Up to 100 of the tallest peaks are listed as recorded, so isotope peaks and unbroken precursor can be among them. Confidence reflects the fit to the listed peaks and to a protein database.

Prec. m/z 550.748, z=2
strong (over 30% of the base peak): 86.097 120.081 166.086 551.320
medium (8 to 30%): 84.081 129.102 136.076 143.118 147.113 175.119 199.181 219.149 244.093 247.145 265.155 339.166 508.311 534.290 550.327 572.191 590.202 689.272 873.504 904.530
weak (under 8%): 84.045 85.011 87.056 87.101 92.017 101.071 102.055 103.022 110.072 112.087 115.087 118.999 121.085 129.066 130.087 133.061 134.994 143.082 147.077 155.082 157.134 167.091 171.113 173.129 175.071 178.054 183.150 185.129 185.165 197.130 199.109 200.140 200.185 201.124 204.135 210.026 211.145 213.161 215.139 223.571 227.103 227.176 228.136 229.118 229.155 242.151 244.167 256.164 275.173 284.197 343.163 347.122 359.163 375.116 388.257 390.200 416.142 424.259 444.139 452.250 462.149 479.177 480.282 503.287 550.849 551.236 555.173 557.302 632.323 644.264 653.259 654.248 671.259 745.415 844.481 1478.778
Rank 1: SSGDDQVFVF
Estimated confidence: 0.99
Theoretical neutral mass: 1099.4822 Da
Matched intensity: 31%
Backbone bonds with an ion: 7 of 9
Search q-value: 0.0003
Protein match: Plasma membrane-associated coenzyme Q6 reductase PGA3 (PGA3, Q12746)
Position in protein: 303-312
Protein's organism: Saccharomyces cerevisiae
Measured neutral mass: 1099.481 Da
Residues whose order the peaks leave open: G3-D4
Fragment annotation:
y1: 166.086
y2: 265.155
b2: 175.071
b4: 347.122
b5: 462.149
b6: 590.202
b7: 689.272
y2-H2O: 247.145
b5-H2O: 444.139
b6-H2O: 572.191
b7-H2O: 671.259
a2: 147.077
internal DQV: 343.163
internal SGDD: 375.116
internal GDDQ: 416.142
immonium Q-NH3: 84.045
immonium Q: 101.071
immonium F: 120.081
immonium F isotope: 121.085
y1 isotope: 167.091

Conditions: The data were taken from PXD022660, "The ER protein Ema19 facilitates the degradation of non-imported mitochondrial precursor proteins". The study covers Chlamydomonas reinhardtii and Saccharomyces cerevisiae. Conditions of this sample: material: cell lysate; medium: full medium with 2% glucose; extract: GFP-Trap co-immunoprecipitation, on-bead tryptic digest. Cleaved with trypsin. Spectra were acquired on Q Exactive HF. Fragment m/z values are singly charged equivalents where a charge could be assigned, and as recorded otherwise.